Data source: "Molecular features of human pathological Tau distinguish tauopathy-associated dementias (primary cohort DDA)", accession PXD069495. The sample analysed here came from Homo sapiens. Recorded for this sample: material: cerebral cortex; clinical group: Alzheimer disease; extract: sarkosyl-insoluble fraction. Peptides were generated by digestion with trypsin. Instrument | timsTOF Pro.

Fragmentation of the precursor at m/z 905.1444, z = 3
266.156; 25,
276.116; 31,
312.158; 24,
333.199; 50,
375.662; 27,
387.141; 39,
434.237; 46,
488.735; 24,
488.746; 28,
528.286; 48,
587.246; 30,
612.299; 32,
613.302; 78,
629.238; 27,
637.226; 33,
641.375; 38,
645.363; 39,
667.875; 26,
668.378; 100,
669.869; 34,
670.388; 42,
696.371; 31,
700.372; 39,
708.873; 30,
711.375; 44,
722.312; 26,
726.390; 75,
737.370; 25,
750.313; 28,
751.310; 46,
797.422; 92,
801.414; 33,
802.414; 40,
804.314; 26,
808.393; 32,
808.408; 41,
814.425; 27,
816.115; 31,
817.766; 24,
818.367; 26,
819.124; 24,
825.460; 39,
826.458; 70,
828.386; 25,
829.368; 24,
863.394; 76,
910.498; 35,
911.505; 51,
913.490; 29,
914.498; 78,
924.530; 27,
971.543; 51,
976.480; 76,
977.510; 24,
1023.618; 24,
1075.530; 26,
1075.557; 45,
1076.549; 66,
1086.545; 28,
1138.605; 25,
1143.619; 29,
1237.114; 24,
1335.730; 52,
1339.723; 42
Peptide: not identified